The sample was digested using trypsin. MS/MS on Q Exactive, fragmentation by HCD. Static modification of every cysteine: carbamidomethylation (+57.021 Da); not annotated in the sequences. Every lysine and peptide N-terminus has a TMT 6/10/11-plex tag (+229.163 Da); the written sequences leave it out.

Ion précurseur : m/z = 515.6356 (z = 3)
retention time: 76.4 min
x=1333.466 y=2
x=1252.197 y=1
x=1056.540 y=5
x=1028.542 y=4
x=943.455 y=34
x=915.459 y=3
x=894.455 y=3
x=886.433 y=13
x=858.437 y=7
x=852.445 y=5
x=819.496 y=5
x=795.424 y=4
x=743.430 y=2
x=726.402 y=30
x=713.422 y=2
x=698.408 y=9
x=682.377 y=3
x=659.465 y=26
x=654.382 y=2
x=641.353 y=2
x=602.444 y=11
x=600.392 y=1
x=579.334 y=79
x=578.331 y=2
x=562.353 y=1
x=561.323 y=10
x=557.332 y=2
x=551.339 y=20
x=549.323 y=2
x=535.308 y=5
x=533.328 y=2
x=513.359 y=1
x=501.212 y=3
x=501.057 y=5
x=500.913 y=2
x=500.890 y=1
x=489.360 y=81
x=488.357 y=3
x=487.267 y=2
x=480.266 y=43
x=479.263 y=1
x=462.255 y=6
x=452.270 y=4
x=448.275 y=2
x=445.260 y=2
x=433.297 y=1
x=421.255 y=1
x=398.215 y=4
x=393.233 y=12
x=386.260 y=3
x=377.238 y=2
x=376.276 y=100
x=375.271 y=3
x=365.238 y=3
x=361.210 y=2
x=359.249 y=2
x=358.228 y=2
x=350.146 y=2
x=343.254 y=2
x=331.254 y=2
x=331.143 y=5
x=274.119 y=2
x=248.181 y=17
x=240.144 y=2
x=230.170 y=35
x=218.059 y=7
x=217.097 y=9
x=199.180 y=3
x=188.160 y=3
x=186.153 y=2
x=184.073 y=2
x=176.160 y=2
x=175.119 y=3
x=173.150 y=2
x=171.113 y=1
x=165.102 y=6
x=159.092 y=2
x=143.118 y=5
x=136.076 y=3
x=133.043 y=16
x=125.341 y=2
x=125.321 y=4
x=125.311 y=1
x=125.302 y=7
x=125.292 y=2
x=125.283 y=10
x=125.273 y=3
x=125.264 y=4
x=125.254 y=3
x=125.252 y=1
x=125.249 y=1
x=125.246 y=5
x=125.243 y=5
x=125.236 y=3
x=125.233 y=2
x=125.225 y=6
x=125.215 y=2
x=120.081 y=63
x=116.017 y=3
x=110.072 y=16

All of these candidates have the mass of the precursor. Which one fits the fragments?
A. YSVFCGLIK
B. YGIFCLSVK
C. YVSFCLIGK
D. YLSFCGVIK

Answer: A, YSVFCGLIK.

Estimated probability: 0.99
Peak annotations: 120.08 (F immonium), 133.04 (C(cam) immonium), 136.08 (Y immonium), 143.12 (int. GL-CO), 171.11 (int. GL), 218.06 (int. CG), 230.17 (whole tag), 331.14 (int. CGL), 359.25 (y1-NH3), 365.24 (a1), 376.28 (y1), 393.23 (b1), 452.27 (a2), 462.26 (b2-H2O), 480.27 (b2), 489.36 (y2), 551.34 (a3), 561.32 (b3-H2O), 579.33 (b3), 602.44 (y3), 659.47 (y4), 698.41 (a4), 726.40 (b4), 819.50 (y5), 858.44 (a5), 886.43 (b5), 915.46 (a6), 943.46 (b6), 1028.54 (a7), 1056.54 (b7)